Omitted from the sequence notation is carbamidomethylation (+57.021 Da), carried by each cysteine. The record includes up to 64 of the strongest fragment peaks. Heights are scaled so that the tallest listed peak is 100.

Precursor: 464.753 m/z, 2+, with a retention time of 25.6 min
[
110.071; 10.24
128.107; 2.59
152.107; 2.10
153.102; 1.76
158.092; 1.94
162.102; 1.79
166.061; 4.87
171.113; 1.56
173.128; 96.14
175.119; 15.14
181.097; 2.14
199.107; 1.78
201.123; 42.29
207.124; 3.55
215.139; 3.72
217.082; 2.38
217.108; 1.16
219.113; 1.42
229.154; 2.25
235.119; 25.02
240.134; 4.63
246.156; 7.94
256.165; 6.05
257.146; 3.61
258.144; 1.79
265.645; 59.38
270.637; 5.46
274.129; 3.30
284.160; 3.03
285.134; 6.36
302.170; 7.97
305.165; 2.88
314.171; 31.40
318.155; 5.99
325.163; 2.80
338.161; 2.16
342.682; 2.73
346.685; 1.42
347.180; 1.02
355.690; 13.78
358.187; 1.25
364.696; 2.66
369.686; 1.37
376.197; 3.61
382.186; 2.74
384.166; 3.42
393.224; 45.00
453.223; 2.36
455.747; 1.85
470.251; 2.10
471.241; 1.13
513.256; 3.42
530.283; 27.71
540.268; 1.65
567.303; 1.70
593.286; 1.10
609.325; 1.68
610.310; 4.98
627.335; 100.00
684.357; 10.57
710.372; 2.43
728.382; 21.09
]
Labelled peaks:
m/z 175.119: y1 +R
m/z 246.156: y2 +A
m/z 393.224: y3 +F
m/z 530.283: y4 +H
m/z 265.645: y4(2+)
m/z 627.335: y5 +P
m/z 314.171: y5(2+)
m/z 728.382: y6 +T
m/z 364.696: y6(2+)
m/z 201.123: b2 +SL
m/z 302.170: b3 +T
m/z 158.092: y1-NH3
m/z 376.197: y3-NH3
m/z 513.256: y4-NH3
m/z 610.310: y5-NH3
m/z 710.372: y6-H2O
m/z 355.690: y6-H2O(2+)
m/z 284.160: b3-H2O
m/z 173.128: a2
m/z 455.747: p-H2O(2+)
m/z 171.113: int. TP-CO
m/z 181.097: int. TP-H2O
m/z 199.107: int. TP
m/z 207.124: int. PH-CO
m/z 215.139: int. LT
m/z 219.113: int. FA
m/z 235.119: int. PH
m/z 285.134: int. HF
m/z 382.186: int. PHF
m/z 453.223: int. PHFA
m/z 110.071: immonium H
Ranking:
1) SLTPHFAR | very high, 99%
Modifications: none
Chemical formula: C42H65N13O11
Calculated monoisotopic mass: 927.4926 Da
Matched intensity: 86%
Protein: N-acetyllactosaminide beta-1,3-N-acetylglucosaminyltransferase 2 (B3GNT2, Q9NY97)
Taxon: Homo sapiens
Precursor neutral mass: 927.491 Da

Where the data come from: Organism: Homo sapiens. The enzyme used for digestion was trypsin. Precursors were fragmented using HCD.